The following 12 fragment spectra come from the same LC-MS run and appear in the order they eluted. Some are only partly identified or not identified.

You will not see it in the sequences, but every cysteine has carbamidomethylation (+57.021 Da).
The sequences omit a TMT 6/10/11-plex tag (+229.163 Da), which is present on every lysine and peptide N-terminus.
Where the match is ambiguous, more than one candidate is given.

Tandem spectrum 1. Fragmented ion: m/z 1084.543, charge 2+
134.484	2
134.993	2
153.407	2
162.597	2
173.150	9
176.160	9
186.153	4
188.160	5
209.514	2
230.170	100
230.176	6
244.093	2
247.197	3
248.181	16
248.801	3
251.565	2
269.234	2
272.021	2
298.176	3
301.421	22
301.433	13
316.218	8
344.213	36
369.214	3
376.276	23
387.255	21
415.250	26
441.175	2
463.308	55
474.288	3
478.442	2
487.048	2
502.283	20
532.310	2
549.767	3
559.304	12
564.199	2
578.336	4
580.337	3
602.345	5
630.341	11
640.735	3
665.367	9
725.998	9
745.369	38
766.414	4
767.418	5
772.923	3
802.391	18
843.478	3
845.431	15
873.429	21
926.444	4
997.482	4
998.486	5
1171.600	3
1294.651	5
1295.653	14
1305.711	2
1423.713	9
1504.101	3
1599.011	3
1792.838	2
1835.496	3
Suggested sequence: NASGADGAPSLACTSDSK selected as M+1
Assignment confidence: 0.99
Elemental formula: C82[13C]8H149N23[15N]2O34S | Calculated mass: 2166.0629 Da | Explained intensity: 74%
Matched peaks:
376.276 → y1
463.308 → y2
578.336 → y3
665.367 → y4
766.414 → y5
926.444 → y6
997.482 → y7
1294.651 → y10
344.213 → b1
415.250 → b2
502.283 → b3
559.304 → b4
630.341 → b5
745.369 → b6
802.391 → b7
873.429 → b8
316.218 → a1
387.255 → a2
474.288 → a3
602.345 → a5
845.431 → a8
244.093 → int GAD
298.176 → int PSL
369.214 → int APSL
230.170 → tag ion
767.418 → y5 isotope
998.486 → y7 isotope
1295.653 → y10 isotope

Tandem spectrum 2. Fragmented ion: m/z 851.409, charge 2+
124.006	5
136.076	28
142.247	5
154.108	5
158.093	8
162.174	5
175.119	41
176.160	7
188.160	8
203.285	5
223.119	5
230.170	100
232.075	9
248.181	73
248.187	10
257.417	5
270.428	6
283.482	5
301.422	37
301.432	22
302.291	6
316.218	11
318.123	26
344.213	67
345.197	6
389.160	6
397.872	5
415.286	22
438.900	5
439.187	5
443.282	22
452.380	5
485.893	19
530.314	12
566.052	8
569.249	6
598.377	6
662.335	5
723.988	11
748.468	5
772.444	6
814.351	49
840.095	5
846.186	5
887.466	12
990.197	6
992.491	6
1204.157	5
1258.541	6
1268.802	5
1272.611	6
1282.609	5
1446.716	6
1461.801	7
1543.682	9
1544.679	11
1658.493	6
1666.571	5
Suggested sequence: NVSLEDSGTYACR selected as M+1
Assignment confidence: 0.99
Elemental formula: C67[13C]4H114N19[15N]O26S | Calculated mass: 1699.8038 Da | Explained intensity: 52%
Matched peaks:
175.119 → y1
569.249 → y4
814.351 → y7
1258.541 → y11
344.213 → b1
443.282 → b2
530.314 → b3
772.444 → b5
887.466 → b6
158.093 → y1-NH3
318.123 → y2-NH3
389.160 → y3-NH3
316.218 → a1
415.286 → a2
136.076 → imm(Y)
230.170 → tag ion

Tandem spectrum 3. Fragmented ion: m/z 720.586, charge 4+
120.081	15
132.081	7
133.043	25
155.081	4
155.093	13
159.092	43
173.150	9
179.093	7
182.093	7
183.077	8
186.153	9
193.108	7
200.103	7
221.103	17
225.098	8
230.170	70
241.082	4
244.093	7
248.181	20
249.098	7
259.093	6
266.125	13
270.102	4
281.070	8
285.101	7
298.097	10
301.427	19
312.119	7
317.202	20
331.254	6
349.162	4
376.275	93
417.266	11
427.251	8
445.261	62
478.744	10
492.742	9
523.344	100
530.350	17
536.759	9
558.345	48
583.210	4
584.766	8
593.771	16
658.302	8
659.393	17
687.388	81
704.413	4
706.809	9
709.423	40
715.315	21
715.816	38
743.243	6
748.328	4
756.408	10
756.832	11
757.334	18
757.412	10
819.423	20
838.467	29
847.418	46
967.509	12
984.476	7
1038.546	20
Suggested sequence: SQLECHSDQ[Deamidated]NM[Oxidation]HQAEEWFK
Assignment confidence: 0.50
Close rivals: SQLECHSDQN[Deamidated]M[Oxidation]HQAEEWFK (0.40)
Matched peaks for the leading candidate:
376.275 → y1
523.344 → y2
709.423 → y3
838.467 → y4
967.509 → y5
1038.546 → y6
317.202 → b1
445.261 → b2
558.345 → b3
687.388 → b4
847.418 → b5
984.476 → b6
492.742 → b6++
593.771 → b8++
715.315 → b10++
427.251 → b2-H2O
584.766 → b8-H2O++
417.266 → a2
530.350 → a3
659.393 → a4
819.423 → a5
200.103 → int QA
225.098 → int HS
241.082 → int EE-H2O
244.093 → int Q[Deamidated]N
259.093 → int EE
266.125 → int HQ
270.102 → int CH-CO
285.101 → int M[Oxidation]H
298.097 → int CH
120.081 → imm(F)
133.043 → imm(C(cam))
159.092 → imm(W)
230.170 → tag ion

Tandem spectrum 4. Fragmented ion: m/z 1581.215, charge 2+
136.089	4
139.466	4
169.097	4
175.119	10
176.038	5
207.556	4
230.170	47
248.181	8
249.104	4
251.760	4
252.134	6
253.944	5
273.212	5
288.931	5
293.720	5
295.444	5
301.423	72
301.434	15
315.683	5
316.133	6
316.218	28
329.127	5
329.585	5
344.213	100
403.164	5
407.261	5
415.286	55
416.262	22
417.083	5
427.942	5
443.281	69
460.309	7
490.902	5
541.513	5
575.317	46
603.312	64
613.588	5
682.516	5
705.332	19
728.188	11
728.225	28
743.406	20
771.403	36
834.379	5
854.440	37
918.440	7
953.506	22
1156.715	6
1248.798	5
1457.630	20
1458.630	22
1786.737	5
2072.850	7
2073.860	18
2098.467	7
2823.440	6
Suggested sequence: NVCPAM[Oxidation]VAPVCGSDASTYSNECELQR selected as M+1
Assignment confidence: 0.85
Close rivals: none of these (0.15)
Elemental formula: C125[13C]4H207N36[15N]O47S4 | Calculated mass: 3159.3932 Da | Explained intensity: 71%
Matched peaks:
175.119 → y1
416.262 → y3
705.332 → y5
834.379 → y6
1457.630 → y12
2072.850 → y18
344.213 → b1
443.281 → b2
603.312 → b3
771.403 → b5
918.440 → b6
854.440 → b6-CH4SO
953.506 → b7-CH4SO
316.218 → a1
415.286 → a2
575.317 → a3
743.406 → a5
169.097 → int PA
316.133 → int PAM[Oxidation]
329.127 → int CPA
403.164 → int CEL
230.170 → tag ion
1458.630 → y12 isotope
2073.860 → y18 isotope

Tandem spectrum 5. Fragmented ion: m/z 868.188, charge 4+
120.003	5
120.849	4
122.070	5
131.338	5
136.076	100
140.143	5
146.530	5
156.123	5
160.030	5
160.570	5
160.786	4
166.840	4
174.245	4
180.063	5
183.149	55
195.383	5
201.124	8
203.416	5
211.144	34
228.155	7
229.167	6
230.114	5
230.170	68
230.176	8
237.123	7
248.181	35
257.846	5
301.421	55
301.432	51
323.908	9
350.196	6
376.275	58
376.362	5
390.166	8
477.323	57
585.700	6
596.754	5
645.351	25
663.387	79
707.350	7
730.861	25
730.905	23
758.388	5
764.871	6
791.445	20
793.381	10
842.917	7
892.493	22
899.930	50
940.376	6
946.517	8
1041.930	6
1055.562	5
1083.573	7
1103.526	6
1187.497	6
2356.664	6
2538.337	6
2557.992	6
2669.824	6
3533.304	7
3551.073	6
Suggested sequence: RGSDTLSHSQDNGVDIYEPLYTQGETK selected as M+1
Assignment confidence: 0.55
Close rivals: RGSDTLSHSQDN[Deamidated]GVDIYEPLYTQGETK (0.30); none of these (0.15)
Matched peaks for the leading candidate:
376.275 → y1
477.323 → y2
663.387 → y4
791.445 → y5
892.493 → y6
1055.562 → y7
645.351 → b4
946.517 → b7
1083.573 → b8
707.350 → b11++
899.930 → b15++
183.149 → int PL-CO
201.124 → int LS
211.144 → int PL
230.114 → int TQ
390.166 → int YEP
136.076 → imm(Y)
230.170 → tag ion

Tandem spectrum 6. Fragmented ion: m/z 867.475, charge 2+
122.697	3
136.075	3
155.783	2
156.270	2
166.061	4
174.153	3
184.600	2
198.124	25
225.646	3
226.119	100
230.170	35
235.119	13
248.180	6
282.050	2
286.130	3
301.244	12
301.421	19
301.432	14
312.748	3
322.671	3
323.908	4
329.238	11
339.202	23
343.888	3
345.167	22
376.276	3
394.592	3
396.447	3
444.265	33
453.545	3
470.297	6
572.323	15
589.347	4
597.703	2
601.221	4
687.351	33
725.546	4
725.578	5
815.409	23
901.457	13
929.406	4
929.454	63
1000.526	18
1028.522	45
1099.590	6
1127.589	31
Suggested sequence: VDQDQNVVHPQLL
Assignment confidence: 0.99
Elemental formula: C73[13C]4H125N20[15N]O24 | Calculated mass: 1732.9311 Da | Explained intensity: 79% | Termini: one end was not made by the enzyme
Matched peaks:
470.297 → y4
329.238 → b1
444.265 → b2
572.323 → b3
687.351 → b4
815.409 → b5
929.454 → b6
1028.522 → b7
1127.589 → b8
301.244 → a1
901.457 → a6
1000.526 → a7
1099.590 → a8
198.124 → int PQ-CO
226.119 → int PQ
235.119 → int HP
339.202 → int PQL
230.170 → tag ion

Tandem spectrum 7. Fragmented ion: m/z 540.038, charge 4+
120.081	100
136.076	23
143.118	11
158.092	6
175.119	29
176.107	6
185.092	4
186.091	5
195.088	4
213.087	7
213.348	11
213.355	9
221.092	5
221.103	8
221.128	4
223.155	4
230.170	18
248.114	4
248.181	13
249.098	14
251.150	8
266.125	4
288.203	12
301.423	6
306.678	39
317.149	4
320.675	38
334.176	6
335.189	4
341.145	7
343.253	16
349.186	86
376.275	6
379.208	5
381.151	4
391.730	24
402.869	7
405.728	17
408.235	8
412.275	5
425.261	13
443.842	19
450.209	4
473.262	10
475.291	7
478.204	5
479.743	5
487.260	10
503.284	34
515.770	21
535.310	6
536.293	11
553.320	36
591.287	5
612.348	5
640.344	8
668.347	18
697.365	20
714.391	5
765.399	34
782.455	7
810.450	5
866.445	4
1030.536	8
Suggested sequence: LCHGLYGIFTPDQHLR selected as M+1
Assignment confidence: 0.99
Elemental formula: C95[13C]4H151N26[15N]O25S | Calculated mass: 2155.1200 Da | Explained intensity: 75%
Matched peaks:
175.119 → y1
288.203 → y2
425.261 → y3
553.320 → y4
668.347 → y5
765.399 → y6
866.445 → y7
343.253 → b1
503.284 → b2
640.344 → b3
320.675 → b3++
697.365 → b4
349.186 → b4++
810.450 → b5
405.728 → b5++
487.260 → b6++
1030.536 → b7
515.770 → b7++
158.092 → y1-NH3
408.235 → y3-NH3
535.310 → y4-H2O
536.293 → y4-NH3
475.291 → a2
612.348 → a3
782.455 → a5
185.092 → int PD-CO
195.088 → int HG
213.087 → int PD
221.092 → int YG
223.155 → int HL-CO
251.150 → int HL
266.125 → int QH
334.176 → int GLY
341.145 → int PDQ
379.208 → int QHL
381.151 → int DQH
478.204 → int PDQH
591.287 → int PDQHL
120.081 → imm(F)
136.076 → imm(Y)
230.170 → tag ion

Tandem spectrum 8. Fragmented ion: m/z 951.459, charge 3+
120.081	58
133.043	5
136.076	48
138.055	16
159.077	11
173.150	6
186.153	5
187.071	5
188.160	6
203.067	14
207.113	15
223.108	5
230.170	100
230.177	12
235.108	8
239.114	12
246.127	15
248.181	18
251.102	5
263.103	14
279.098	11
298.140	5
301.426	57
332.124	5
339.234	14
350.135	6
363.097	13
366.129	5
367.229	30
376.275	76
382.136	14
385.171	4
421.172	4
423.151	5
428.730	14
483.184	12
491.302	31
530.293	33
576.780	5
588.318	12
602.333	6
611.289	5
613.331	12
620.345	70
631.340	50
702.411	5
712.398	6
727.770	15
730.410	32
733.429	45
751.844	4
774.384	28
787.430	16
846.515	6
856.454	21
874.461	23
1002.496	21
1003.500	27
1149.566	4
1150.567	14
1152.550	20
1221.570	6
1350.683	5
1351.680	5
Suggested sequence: HYTVGSYDSFDAASDCIIEDK selected as M+1
Assignment confidence: 0.99
Elemental formula: C119[13C]8H189N27[15N]2O43S | Calculated mass: 2850.3424 Da | Explained intensity: 74%
Matched peaks:
376.275 → y1
491.302 → y2
620.345 → y3
733.429 → y4
846.515 → y5
1350.683 → y10
367.229 → b1
530.293 → b2
631.340 → b3
730.410 → b4
787.430 → b5
874.461 → b6
1152.550 → b8
576.780 → b8++
602.333 → y3-H2O
613.331 → b3-H2O
712.398 → b4-H2O
856.454 → b6-H2O
428.730 → b6-H2O++
1221.570 → b9-H2O
611.289 → b9-H2O++
339.234 → a1
702.411 → a4
159.077 → int AS
187.071 → int DA
203.067 → int DS
207.113 → int SF-CO
223.108 → int SY-CO
235.108 → int SF
251.102 → int SY
263.103 → int FD
279.098 → int YD
332.124 → int DSF-H2O
350.135 → int DSF
363.097 → int SDC
366.129 → int SYD
421.172 → int SFDA
423.151 → int GSYD
120.081 → imm(F)
133.043 → imm(C(cam))
136.076 → imm(Y)
230.170 → tag ion
1351.680 → y10 isotope

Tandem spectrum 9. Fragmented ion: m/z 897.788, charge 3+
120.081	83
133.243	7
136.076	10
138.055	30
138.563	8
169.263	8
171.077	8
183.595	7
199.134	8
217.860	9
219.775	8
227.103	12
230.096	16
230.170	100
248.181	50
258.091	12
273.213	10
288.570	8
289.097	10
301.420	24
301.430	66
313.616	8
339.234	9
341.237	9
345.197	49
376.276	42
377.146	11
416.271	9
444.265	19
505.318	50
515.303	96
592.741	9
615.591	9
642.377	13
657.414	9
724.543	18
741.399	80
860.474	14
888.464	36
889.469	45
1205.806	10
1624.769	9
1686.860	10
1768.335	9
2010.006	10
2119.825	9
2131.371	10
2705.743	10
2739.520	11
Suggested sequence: DVAPEFVPCQGEGGFDLHEK selected as M+2
Assignment confidence: 0.90
Elemental formula: C114[13C]8H183N27[15N]2O37S | Calculated mass: 2688.3259 Da | Explained intensity: 62%
Matched peaks:
376.276 → y1
505.318 → y2
642.377 → y3
345.197 → b1
444.265 → b2
515.303 → b3
741.399 → b5
888.464 → b6
416.271 → a2
860.474 → a6
227.103 → int PE
230.096 → int PC-CO
258.091 → int PC
289.097 → int CQ
377.146 → int GGFD
120.081 → imm(F)
230.170 → tag ion
889.469 → b6 isotope

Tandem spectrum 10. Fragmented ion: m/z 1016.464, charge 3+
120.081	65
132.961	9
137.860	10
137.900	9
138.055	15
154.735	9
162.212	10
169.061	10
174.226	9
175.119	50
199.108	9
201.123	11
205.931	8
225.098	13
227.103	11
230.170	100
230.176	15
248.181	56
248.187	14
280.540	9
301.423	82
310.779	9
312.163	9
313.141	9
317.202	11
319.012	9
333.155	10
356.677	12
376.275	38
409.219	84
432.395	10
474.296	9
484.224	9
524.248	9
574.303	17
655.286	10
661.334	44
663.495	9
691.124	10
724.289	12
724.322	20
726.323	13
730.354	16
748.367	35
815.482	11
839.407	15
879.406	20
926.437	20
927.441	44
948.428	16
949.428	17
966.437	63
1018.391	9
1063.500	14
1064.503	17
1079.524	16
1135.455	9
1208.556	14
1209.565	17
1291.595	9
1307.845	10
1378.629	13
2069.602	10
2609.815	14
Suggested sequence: SEQSSMSIEFGQESPEHSLAMDFSR selected as M+2
Assignment confidence: 0.90
Close rivals: SEQSSMSIEFGQ[Deamidated]ESPEHSLAMDFSR selected as M+1 (0.10)
Elemental formula: C125[13C]4H198N33[15N]O47S2 | Calculated mass: 3044.3695 Da | Explained intensity: 60%
Matched peaks for the leading candidate:
175.119 → y1
409.219 → y3
524.248 → y4
655.286 → y5
726.323 → y6
839.407 → y7
926.437 → y8
1063.500 → y9
317.202 → b1
574.303 → b3
661.334 → b4
748.367 → b5
879.406 → b6
966.437 → b7
1079.524 → b8
1208.556 → b9
730.354 → b5-H2O
948.428 → b7-H2O
199.108 → int PE-CO
201.123 → int SI
225.098 → int HS
227.103 → int PE
333.155 → int FGQ
120.081 → imm(F)
230.170 → tag ion
927.441 → y8 isotope
949.428 → b7-H2O isotope
1064.503 → y9 isotope
1209.565 → b9 isotope

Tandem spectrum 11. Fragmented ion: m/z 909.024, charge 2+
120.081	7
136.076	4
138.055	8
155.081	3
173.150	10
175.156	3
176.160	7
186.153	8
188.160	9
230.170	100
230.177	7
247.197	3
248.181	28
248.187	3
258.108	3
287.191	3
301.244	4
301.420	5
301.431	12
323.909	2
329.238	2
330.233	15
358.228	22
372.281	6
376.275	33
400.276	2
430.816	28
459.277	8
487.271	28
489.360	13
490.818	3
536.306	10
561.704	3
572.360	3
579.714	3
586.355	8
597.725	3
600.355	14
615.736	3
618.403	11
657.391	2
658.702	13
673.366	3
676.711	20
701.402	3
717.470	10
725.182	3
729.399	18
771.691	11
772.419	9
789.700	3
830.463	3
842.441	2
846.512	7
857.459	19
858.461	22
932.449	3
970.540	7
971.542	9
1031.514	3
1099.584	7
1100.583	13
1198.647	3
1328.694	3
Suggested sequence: QELEQIEVELK selected as M+1
Assignment confidence: 0.99
Elemental formula: C75[13C]8H140N16[15N]2O26 | Calculated mass: 1815.0395 Da | Explained intensity: 57%
Matched peaks:
376.275 → y1
489.360 → y2
618.403 → y3
717.470 → y4
846.512 → y5
358.228 → b1
487.271 → b2
600.355 → b3
729.399 → b4
857.459 → b5
970.540 → b6
1099.584 → b7
1198.647 → b8
330.233 → a1
459.277 → a2
572.360 → a3
701.402 → a4
230.170 → tag ion
858.461 → b5 isotope
971.542 → b6 isotope
1100.583 → b7 isotope

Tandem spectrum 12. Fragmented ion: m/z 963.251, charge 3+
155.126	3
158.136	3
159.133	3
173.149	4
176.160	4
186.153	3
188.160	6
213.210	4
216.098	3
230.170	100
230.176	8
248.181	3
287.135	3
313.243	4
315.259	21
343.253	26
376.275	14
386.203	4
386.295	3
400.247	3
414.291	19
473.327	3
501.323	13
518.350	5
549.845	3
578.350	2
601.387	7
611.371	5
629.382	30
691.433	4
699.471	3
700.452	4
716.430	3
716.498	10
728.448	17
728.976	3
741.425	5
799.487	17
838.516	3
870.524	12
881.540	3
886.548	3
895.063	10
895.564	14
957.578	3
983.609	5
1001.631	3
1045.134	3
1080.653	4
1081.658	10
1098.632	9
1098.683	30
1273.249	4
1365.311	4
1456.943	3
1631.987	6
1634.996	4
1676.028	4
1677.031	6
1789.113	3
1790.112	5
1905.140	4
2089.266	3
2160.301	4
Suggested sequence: IASQVAALDLGYKPGVEAIRK selected as M+1
Assignment confidence: 0.99
Elemental formula: C123[13C]12H227N30[15N]3O35 | Calculated mass: 2885.7311 Da | Explained intensity: 80%
Matched peaks:
376.275 → y1
716.498 → y4
1001.631 → y7
1098.683 → y8
549.845 → y8++
1676.028 → y11
838.516 → y11++
1789.113 → y12
895.063 → y12++
343.253 → b1
414.291 → b2
501.323 → b3
629.382 → b4
728.448 → b5
799.487 → b6
870.524 → b7
983.609 → b8
1098.632 → b9
699.471 → y4-NH3
1081.658 → y8-NH3
886.548 → y12-NH3++
611.371 → b4-H2O
315.259 → a1
386.295 → a2
473.327 → a3
601.387 → a4
700.452 → a5
216.098 → int SQ
287.135 → int ASQ
386.203 → int ASQV
578.350 → int GYK
691.433 → int LGYK
230.170 → tag ion
895.564 → y12++ isotope
1677.031 → y11 isotope
1790.112 → y12 isotope

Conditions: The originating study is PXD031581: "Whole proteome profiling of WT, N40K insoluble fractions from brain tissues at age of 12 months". Source species: Mus musculus. Insoluble proteome of hippocampus from 12-month-old wild-type and N40K transgenic mice (splicing-related Alzheimer's disease model) was profiled to find protein changes in insoluble fractions. Samples were TMT-multiplexed and fractionated by basic pH reverse-phase chromatography before LC-MS/MS. Recorded for this sample: run type: fraction series; material: hippocampus; time: 12 months of age; extract: RIPA-insoluble fraction (8 M urea, 2% SDS); tmt mix: wild type and N40K transgenic; fraction: 30. Digest: trypsin. Note that the data were acquired on Q Exactive HF with HCD fragmentation.